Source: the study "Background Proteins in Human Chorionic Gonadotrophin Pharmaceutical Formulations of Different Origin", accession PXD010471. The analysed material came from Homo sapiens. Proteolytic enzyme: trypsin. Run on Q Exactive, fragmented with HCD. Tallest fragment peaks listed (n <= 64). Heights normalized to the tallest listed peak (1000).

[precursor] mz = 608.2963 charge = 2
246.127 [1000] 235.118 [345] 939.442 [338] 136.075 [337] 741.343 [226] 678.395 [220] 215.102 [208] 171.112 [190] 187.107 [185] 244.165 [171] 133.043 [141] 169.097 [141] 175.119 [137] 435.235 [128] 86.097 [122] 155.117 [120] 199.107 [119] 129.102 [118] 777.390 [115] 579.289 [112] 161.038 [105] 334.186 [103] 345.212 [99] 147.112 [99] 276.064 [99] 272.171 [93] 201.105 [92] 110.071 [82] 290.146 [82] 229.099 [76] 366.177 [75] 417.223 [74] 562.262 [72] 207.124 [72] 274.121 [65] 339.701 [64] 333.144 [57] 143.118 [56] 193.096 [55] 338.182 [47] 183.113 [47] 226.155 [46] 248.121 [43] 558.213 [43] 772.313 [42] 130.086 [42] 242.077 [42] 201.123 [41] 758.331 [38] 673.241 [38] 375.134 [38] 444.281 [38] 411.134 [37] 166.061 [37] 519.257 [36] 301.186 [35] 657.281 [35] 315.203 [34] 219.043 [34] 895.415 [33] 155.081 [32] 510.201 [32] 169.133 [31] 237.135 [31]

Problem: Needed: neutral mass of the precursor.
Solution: The calculation (m/z − 1.00728) × 2 returns 1214.578 Da.

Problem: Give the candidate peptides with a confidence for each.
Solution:
1. VDCGYPHVTPK: almost certain

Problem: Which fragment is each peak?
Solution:
110.07	imm(H)
129.10	y(1)-H2O
130.09	y(1)-NH3
136.08	imm(Y)
147.11	y(1)
187.11	a(2)
215.10	b(2)
226.16	y(2)-H2O
244.17	y(2)
276.06	int(DCG)
334.19	int(PHV)
338.18	int(HVT)
339.70	y(6)++
345.21	y(3)
375.13	b(4)
435.24	int(PHVT)
444.28	y(4)
678.40	y(6)
772.31	b(7)

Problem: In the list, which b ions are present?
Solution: b2, b4 and b7.